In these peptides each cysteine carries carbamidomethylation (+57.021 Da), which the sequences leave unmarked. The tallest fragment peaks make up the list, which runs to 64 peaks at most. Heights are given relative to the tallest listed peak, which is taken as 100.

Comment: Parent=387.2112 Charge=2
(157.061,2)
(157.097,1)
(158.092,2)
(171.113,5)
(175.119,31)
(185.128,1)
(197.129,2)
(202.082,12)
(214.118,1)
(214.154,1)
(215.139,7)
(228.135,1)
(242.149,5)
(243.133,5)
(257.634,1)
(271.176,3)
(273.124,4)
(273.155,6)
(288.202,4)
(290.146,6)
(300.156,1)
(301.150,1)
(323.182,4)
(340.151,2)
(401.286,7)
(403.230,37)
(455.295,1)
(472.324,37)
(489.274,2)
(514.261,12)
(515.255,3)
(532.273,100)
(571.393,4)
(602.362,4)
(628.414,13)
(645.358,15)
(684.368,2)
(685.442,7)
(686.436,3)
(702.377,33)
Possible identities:
1) AGIELDR (confident, 99%)
Modified residues: none | Calculated monoisotopic mass: 772.4079 Da | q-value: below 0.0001 | Source protein: Large ribosomal subunit protein bL20 (rplT, O67086) | Protein positions: 84-90 | Species: Aquifex aeolicus
Labelled peaks: y1-17 = 158.09, int GI = 171.11, y1 = 175.12, a3 = 214.15, int IE-28 = 215.14, b3 = 242.15, int IE = 243.13, y4-18^2 = 257.63, y2 = 290.15, int GIE = 300.16, y5^2 = 323.18, y3 = 403.23, y4-18 = 514.26, y4 = 532.27, y5 = 645.36, y6-18 = 684.37, y6 = 702.38

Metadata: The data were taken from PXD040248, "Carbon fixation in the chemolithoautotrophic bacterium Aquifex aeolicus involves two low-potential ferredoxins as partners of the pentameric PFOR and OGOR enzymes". Derived from Aquifex aeolicus. Sample details: strain: VF5; material: cells; medium: SME mineral medium with thiosulfate under H2/CO2; time: late exponential phase; extract: total protein extract (5% SDS), S-Trap digestion. For digestion, trypsin was used. Which instrument and fragmentation? Q Exactive and HCD.